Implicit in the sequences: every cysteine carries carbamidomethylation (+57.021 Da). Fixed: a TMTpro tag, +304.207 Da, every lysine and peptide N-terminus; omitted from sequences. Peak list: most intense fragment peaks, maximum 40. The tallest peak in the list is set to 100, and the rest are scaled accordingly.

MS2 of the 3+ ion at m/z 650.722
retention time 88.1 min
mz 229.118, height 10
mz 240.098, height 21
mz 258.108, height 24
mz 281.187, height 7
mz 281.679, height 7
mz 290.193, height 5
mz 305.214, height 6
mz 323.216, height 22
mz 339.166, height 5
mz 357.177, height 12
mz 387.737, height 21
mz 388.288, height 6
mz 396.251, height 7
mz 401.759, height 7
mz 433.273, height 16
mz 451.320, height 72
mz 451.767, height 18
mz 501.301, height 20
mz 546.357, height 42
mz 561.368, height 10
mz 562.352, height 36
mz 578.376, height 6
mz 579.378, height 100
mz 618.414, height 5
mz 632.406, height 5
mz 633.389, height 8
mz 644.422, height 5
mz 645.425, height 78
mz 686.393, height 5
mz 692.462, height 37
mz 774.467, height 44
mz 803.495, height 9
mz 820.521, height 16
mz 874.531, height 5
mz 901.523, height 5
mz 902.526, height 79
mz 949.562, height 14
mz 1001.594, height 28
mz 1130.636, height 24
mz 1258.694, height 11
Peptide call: QLVEQVEQIQK
Chance of being right: 0.98
Modified residues: only the fixed ones
Molecular formula: C74[13C]14H150N18[15N]4O26
Calculated mass: 1949.1443 Da
Explained intensity: 83%
Backbone bonds with an ion: 10 of 10
Organism: Homo sapiens
Precursor neutral mass: 1949.144 Da
Residues the ladder does not order: none
Marked peaks:
mz,ion
451.320,y1
579.378,y2
290.193,y2++
692.462,y3
820.521,y4
949.562,y5
433.273,b1
546.357,b2
645.425,b3
774.467,b4
902.526,b5
1001.594,b6
1130.636,b7
1258.694,b8
561.368,y2-H2O
562.352,y2-NH3
281.679,y2-NH3++
803.495,y4-NH3
874.531,a5
229.118,int. VE
240.098,int. EQ-H2O
258.108,int. EQ
339.166,int. VEQ-H2O
357.177,int. VEQ
305.214,cleaved tag

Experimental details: Source species: Homo sapiens. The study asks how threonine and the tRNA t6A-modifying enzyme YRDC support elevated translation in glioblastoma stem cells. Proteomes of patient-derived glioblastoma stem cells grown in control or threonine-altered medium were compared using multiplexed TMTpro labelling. Conditions of this sample: strain: GSC456; material: glioblastoma stem cells; health: glioblastoma; fraction: 04. Proteins were digested with trypsin. The spectra come from Orbitrap Fusion Lumos, and fragmentation was by HCD.